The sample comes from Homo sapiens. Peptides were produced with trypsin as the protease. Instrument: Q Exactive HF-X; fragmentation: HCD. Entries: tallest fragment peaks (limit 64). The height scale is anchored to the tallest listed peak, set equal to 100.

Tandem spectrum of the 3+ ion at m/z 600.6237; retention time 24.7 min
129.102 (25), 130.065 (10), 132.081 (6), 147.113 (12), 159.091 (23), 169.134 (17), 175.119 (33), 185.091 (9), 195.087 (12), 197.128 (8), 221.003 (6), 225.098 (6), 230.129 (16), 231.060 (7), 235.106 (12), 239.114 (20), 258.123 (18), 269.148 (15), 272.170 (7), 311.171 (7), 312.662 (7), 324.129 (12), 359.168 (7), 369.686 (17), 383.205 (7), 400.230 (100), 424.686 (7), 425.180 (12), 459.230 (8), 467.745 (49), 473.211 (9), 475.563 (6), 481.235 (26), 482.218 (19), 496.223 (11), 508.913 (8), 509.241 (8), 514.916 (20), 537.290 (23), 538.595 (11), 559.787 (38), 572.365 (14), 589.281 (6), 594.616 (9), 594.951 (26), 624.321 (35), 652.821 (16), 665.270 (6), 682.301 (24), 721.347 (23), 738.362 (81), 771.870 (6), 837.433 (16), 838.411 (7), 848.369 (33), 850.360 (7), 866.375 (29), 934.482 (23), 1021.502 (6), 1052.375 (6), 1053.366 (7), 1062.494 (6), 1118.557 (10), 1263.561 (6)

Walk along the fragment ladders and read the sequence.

At charge 3+, a precursor m/z of 600.6237 gives a neutral mass of 1798.849 Da.

We read the y series from the C-terminus, starting from water plus a proton (19.018):
y1 175.119: +156.101 = R
y3 400.230: +225.111 = tentatively P + Q, order unknown
y4 537.290: +137.060 = H
y5 624.321: +87.031 = S
y6 738.362: +114.041 = N
y7 837.433: +99.071 = V
y8 934.482: +97.049 = P
y9 1021.502: +87.020 = S
y10 1118.557: +97.055 = P
From the last y ion to the whole peptide (MH+): 681.30 = an unread stretch

Beginning at a proton (1.007), read the b ions from the N-terminus:
b2 258.123: +257.116 = tentatively A + W, or E + Q, order unknown
b3 359.168: +101.045 = T
b4 496.223: +137.055 = H
b(n) 682.301: +186.078 = tentatively W, or A + D, or E + G, order unknown
b(n) 866.375: +184.074 = tentatively P + S, order unknown
b(n) 1062.494: +196.119 = tentatively P + V, order unknown
b(n) 1263.561: +201.067 = tentatively N + S, order unknown

Putting the steps together: <gap 257.116>TH<gap 186.078>PSPVNSH<gap 225.111>R. This is not a full sequence.

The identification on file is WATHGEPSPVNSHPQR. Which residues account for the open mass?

Gap 257.116 -> WA (257.116)
Gap 186.078 -> GE (186.064)
Gap 225.111 -> PQ (225.111)
The whole peptide comes to 1798.850 Da, against 1798.849 measured.

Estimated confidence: 98%
Explained peaks:
- y1 +R, 175.119
- y3 +PQ, 400.230
- y4 +H, 537.290
- y4(2+), 269.148
- y5 +S, 624.321
- y5(2+), 312.662
- y6 +N, 738.362
- y6(2+), 369.686
- y7 +V, 837.433
- y8 +P, 934.482
- y8(2+), 467.745
- y9 +S, 1021.502
- y10 +P, 1118.557
- y10(2+), 559.787
- y12(2+) +GE, 652.821
- y13(2+) +H, 721.347
- y13(3+), 481.235
- y14(2+) +T, 771.870
- y14(3+), 514.916
- y15(3+) +A, 538.595
- b2 +WA, 258.123
- b3 +T, 359.168
- b4 +H, 496.223
- b6 +GE, 682.301
- b8 +PS, 866.375
- b9(2+) +P, 482.218
- b10 +V, 1062.494
- b12 +NS, 1263.561
- y3-NH3, 383.205
- y8-NH3(2+), 459.230
- b8-H2O, 848.369
- b8-H2O(2+), 424.686
- b9-H2O(2+), 473.211
- a2, 230.129
- prec-H2O(3+), 594.616
- prec-NH3(3+), 594.951
- int. PV-CO, 169.134
- int. PS, 185.091
- int. HG, 195.087
- int. PV, 197.128
- int. SH, 225.098
- int. TH, 239.114
- int. PVN, 311.171
- int. HGE, 324.129
- int. THGE, 425.180
- imm W, 159.091